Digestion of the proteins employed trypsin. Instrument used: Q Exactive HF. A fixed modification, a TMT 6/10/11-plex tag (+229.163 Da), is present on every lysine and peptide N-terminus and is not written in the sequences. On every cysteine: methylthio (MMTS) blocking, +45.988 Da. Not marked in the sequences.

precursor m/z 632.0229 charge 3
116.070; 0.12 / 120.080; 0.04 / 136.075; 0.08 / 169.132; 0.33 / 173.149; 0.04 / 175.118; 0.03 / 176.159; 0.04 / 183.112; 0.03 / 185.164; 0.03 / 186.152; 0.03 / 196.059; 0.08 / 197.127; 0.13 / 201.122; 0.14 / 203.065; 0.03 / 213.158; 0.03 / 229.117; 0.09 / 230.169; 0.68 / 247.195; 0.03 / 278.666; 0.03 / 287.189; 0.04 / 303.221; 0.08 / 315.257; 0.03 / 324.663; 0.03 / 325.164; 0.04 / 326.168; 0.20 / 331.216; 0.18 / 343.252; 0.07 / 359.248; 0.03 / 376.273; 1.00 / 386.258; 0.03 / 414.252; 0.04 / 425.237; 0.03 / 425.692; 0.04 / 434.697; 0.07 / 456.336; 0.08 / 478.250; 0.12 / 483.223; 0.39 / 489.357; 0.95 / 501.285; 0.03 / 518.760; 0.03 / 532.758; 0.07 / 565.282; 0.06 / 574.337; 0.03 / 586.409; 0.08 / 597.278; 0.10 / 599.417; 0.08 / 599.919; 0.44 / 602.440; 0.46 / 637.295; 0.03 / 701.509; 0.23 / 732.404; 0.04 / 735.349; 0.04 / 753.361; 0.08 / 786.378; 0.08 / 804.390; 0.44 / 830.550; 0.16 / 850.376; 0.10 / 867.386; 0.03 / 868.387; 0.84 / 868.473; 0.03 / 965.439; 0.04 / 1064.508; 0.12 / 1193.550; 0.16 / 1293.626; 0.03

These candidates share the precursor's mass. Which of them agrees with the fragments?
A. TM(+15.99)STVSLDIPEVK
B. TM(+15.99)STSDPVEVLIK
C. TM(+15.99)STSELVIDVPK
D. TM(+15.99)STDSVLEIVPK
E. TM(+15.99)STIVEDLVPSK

Answer B: TM(+15.99)STSDPVEVLIK. Matched b and y ions: 4 for A, 13 for B, 5 for C, 5 for D and 4 for E.

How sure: 99%
Interpreted peaks: PV-CO internal 169.13 | VL-CO internal 185.16 | PV internal 197.13 | VE-CO internal 201.12 | SD internal 203.07 | VL internal 213.16 | VE internal 229.12 | whole tag 230.17 | a1 303.22 | PVE internal 326.17 | b1 331.22 | y1-NH3 359.25 | y1 376.27 | b2-CH4SO 414.25 | PVEV internal 425.24 | b2 478.25 | y2 489.36 | b3-CH4SO 501.29 | b3 565.28 | y3 602.44 | y4 701.51 | b5-H2O 735.35 | b5 753.36 | b6-CH4SO 804.39 | y5 830.55 | b6-H2O 850.38 | b6 868.39 | b7 965.44 | b8 1064.51 | b9 1193.55